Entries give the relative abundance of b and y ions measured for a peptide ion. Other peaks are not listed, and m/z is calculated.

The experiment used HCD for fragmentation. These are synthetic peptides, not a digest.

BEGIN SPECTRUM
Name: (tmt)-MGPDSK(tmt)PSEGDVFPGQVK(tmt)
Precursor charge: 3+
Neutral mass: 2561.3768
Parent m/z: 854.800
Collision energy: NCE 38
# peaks
1559.778	3 "b11"
1488.790	5 "y12"
1304.705	1 "y10"
1175.662	5 "y9"
1118.641	2 "y8"
1101.594	4 "y17++"
1074.602	7 "b6"
1073.083	2 "y16++"
1044.527	3 "b16++"
1003.614	10 "y7"
980.498	3 "b15++"
967.043	8 "y14++"
904.545	17 "y6"
903.461	16 "b13++"
829.927	19 "b12++"
780.392	100 "b11++"
757.477	88 "y5"
744.898	4 "y12++"
722.879	3 "b10++"
717.344	7 "b5"
694.368	10 "b9++"
660.424	19 "y4"
630.312	49 "b4"
629.847	3 "b8++"
603.403	8 "y3"
537.805	20 "b6++"
475.344	21 "y2"
452.776	2 "y6++"
418.232	13 "b2"
379.242	7 "y5++"
376.276	52 "y1"
361.211	25 "b1"
END SPECTRUM

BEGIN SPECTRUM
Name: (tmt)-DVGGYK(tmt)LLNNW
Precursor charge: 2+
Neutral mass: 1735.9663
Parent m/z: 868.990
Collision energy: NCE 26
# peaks
1392.784	21 "y10"
1304.798	8 "b8"
1293.715	17 "y9"
1236.694	4 "y8"
1191.714	4 "b7"
1078.630	4 "b6"
1016.609	8 "y6"
766.945	100 "b10++"
721.372	8 "b5"
709.924	54 "b9++"
652.903	46 "b8++"
596.361	29 "b7++"
539.818	17 "b6++"
501.287	8 "b3"
444.266	17 "b2"
345.197	29 "b1"
319.140	4 "y2"
END SPECTRUM

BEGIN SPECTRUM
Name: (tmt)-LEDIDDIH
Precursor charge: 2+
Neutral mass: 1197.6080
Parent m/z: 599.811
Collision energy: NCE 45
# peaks
930.462	14 "b6"
815.435	11 "b5"
700.408	4 "b4"
587.324	46 "b3"
472.297	11 "b2"
343.254	14 "b1"
269.161	7 "y2"
156.077	100 "y1"
END SPECTRUM

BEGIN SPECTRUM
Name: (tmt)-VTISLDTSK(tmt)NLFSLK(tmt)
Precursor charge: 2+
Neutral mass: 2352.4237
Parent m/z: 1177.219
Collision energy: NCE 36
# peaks
1978.162	5 "b14"
1924.152	5 "y13"
1865.078	7 "b13"
1811.068	19 "y12"
1778.046	11 "b12"
1724.036	9 "y11"
1630.978	17 "b11"
1610.952	21 "y10"
1517.894	22 "b10"
1495.925	47 "y9"
1403.851	16 "b9"
1394.877	15 "y8"
1307.845	16 "y7"
1046.593	9 "b8"
1013.103	44 "y14++"
989.585	15 "b14++"
962.580	10 "y13++"
959.561	14 "b7"
950.587	29 "y6"
933.043	30 "b13++"
906.038	24 "y12++"
889.527	32 "b12++"
862.522	8 "y11++"
858.513	92 "b6"
836.544	22 "y5"
815.993	23 "b11++"
805.980	12 "y10++"
759.451	23 "b10++"
748.466	100 "y9++"
743.486	16 "b5"
723.460	41 "y4"
702.429	6 "b9++"
697.942	12 "y8++"
654.426	7 "y7++"
630.402	55 "b4"
576.392	66 "y3"
543.370	51 "b3"
489.360	33 "y2"
430.286	82 "b2"
376.276	98 "y1"
329.239	83 "b1"
END SPECTRUM

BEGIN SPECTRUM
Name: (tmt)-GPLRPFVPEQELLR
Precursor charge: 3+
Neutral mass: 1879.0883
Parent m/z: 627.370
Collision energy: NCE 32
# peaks
1227.673	31 "y10"
1130.620	2 "y9"
996.619	4 "b7"
983.552	6 "y8"
897.551	1 "b6"
884.484	68 "y7"
853.496	30 "b13++"
797.459	55 "y13++"
796.954	62 "b12++"
787.431	5 "y6"
740.411	100 "b11++"
692.391	1 "y11++"
675.890	26 "b10++"
658.388	25 "y5"
653.430	5 "b4"
614.340	4 "y10++"
611.861	42 "b9++"
547.340	3 "b8++"
530.330	3 "y4"
498.813	31 "b7++"
497.328	13 "b3"
492.280	2 "y8++"
449.279	10 "b6++"
442.745	26 "y7++"
401.287	25 "y3"
384.244	4 "b2"
375.745	1 "b5++"
327.218	86 "b4++"
288.203	4 "y2"
287.192	9 "b1"
175.119	70 "y1"
END SPECTRUM

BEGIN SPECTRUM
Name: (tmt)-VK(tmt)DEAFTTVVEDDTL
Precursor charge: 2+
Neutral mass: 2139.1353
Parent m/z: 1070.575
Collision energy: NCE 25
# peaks
1677.946	1 "b11"
1548.904	7 "b10"
1449.835	12 "b9"
1350.767	4 "b8"
1339.626	1 "y12"
1249.719	4 "b7"
1148.672	7 "b6"
1139.547	1 "y10"
1005.028	67 "b14++"
1001.603	5 "b5"
992.478	2 "y9"
954.504	100 "b13++"
930.566	4 "b4"
896.990	56 "b12++"
891.431	1 "y8"
839.477	56 "b11++"
801.523	14 "b3"
790.383	2 "y7"
774.956	73 "b10++"
725.421	64 "b9++"
691.314	11 "y6"
686.497	2 "b2"
675.887	27 "b8++"
625.363	7 "b7++"
592.246	4 "y5"
329.239	2 "b1"
233.150	3 "y2"
END SPECTRUM

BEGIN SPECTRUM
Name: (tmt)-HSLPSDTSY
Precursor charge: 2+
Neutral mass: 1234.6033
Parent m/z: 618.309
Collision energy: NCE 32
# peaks
1054.537	4 "b8"
967.505	8 "b7"
866.457	34 "b6"
751.430	7 "b5"
669.273	9 "y6"
567.345	100 "b3"
527.772	6 "b8++"
484.256	6 "b7++"
454.261	27 "b2"
433.732	21 "b6++"
376.219	5 "b5++"
367.229	9 "b1"
332.703	2 "b4++"
269.113	20 "y2"
182.081	17 "y1"
END SPECTRUM